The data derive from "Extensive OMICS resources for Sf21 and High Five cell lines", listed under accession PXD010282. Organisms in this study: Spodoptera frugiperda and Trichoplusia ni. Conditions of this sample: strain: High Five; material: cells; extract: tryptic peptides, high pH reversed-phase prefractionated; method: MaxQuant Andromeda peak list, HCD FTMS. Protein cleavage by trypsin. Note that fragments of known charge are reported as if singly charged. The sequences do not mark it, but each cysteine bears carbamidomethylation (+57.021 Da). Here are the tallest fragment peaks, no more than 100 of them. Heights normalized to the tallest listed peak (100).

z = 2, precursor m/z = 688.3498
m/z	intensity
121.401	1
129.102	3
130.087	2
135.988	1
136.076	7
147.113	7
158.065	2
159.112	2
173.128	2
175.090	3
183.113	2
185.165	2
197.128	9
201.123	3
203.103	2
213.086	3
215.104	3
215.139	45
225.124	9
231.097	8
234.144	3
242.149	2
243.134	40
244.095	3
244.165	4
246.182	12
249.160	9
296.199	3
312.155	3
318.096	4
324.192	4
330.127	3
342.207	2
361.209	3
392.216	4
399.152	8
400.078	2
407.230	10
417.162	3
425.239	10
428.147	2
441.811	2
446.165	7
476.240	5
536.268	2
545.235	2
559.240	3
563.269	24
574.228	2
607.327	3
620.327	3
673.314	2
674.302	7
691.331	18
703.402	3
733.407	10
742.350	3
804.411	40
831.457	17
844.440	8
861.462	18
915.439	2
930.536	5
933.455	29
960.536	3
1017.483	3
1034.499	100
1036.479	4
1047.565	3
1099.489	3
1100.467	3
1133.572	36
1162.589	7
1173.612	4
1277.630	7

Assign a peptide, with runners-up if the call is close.
1. ELVTELQSDDVK [99%]

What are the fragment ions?
1034.499 -> y9, 215.139 -> a2, 243.134 -> b2, 804.411 -> y7, 1133.572 -> y10, 933.455 -> y8, 563.269 -> y5, 691.331 -> y6, 246.182 -> y2, 425.239 -> b4-H2O, 225.124 -> b2-H2O, 231.097 -> TE internal, 147.113 -> y1, 674.302 -> y6-NH3, 476.240 -> y4, 318.096 -> SDD internal, 324.192 -> b3-H2O, 1017.483 -> y9-NH3, 215.104 -> DV internal, 201.123 -> VT internal, 417.162 -> SDDV internal, 129.102 -> y1-H2O, 361.209 -> y3, 213.086 -> TE-H2O internal, 173.128 -> VT-CO internal, 673.314 -> y6-H2O, 915.439 -> y8-H2O, 342.207 -> b3, 130.087 -> y1-NH3, 203.103 -> TE-CO internal, 242.149 -> LQ internal, 183.113 -> VT-H2O internal